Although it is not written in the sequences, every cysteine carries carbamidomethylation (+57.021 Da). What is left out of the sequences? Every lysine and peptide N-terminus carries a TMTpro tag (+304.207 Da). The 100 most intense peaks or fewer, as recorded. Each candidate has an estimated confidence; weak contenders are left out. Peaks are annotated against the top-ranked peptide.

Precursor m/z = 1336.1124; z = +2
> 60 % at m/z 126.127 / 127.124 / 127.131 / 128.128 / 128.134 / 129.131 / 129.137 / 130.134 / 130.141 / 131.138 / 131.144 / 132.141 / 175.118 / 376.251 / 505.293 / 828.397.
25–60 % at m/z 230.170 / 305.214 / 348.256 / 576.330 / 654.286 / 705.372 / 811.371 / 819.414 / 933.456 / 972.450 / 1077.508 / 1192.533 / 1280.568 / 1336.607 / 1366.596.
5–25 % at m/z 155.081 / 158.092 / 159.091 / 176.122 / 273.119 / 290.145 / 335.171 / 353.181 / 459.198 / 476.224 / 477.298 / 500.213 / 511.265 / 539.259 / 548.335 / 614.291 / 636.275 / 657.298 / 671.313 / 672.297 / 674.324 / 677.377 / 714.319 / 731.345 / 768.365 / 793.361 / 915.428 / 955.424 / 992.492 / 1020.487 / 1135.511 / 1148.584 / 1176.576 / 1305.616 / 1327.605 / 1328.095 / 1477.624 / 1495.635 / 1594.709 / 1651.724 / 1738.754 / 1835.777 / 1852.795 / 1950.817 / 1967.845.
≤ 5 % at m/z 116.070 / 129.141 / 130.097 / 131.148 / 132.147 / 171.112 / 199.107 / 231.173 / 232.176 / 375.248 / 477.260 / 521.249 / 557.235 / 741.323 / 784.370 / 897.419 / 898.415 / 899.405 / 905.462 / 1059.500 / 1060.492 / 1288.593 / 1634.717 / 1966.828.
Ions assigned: y1+ +R = 175.118, y2+ +D = 290.145, y3+ +W = 476.224, y5+ +PT = 674.324, y6+ +G = 731.345, y7+ +P = 828.397, y8+ +S = 915.428, y9+ +G = 972.450, y10+ +Y = 1135.511, y11+ +G = 1192.533, y13+ +SS = 1366.596, y14+ +E = 1495.635, y15+ +V = 1594.709, y16+ +G = 1651.724, y17+ +S = 1738.754, y18+ +N = 1852.795, y19+ +N = 1966.828, b1+ +A = 376.251, b2+ +E = 505.293, b3+ +A = 576.330, b4+ +E = 705.372, b5+ +N = 819.414, b6+ +N = 933.456, b7+ +S = 1020.487, b8+ +G = 1077.508, b9+ +V = 1176.576, b10+ +E = 1305.616, y1-NH3+ = 158.092, y2-NH3+ = 273.119, y3-NH3+ = 459.198, y5-NH3+ = 657.298, y6-NH3+ = 714.319, y7-NH3+ = 811.371, y8-H2O+ = 897.419, y9-NH3+ = 955.424, y14-H2O+ = 1477.624, y16-NH3+ = 1634.717, y18-NH3+ = 1835.777, b8-H2O+ = 1059.500, b8-NH3+ = 1060.492, b10-NH3+ = 1288.593, a1+ = 348.256, a2+ = 477.298, a3+ = 548.335, a4+ = 677.377, a6+ = 905.462, a7+ = 992.492, a9+ = 1148.584, precursor-NH3++ = 1327.605, internal PG = 155.081, internal PT-CO = 171.112, internal PT = 199.107, internal PGPT = 353.181, internal PTWD = 500.213, internal PGPTW = 539.259, internal PGPTWD = 654.286, Imm-W = 159.091, cleaved tag = 305.214, reporter ion = 126.127, reporter ion = 127.124, reporter ion = 127.131, reporter ion = 128.128, reporter ion = 128.134, reporter ion = 129.131, reporter ion = 129.137, reporter ion = 129.141, reporter ion = 130.134, reporter ion = 130.141, reporter ion = 131.138, reporter ion = 131.144, reporter ion = 131.148, reporter ion = 132.141, reporter ion = 132.147, y1+ iso1 = 176.122, y8-H2O+ iso1 = 898.415
Peptide call: AEAENNSGVESSGYGSPGPTWDR, almost certain
Intensity explained: 90%
Neutral mass: 2670.210 Da
Order not fixed by the main ion series: P19-T20

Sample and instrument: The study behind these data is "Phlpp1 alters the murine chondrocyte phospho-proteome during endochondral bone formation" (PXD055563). Species of origin: Mus musculus. Recorded for this sample: material: chondrocytes; extract: total protein (unenriched); fraction: 09. The protein sample was treated with trypsin for digestion. Acquisition instrument: Orbitrap Fusion Lumos.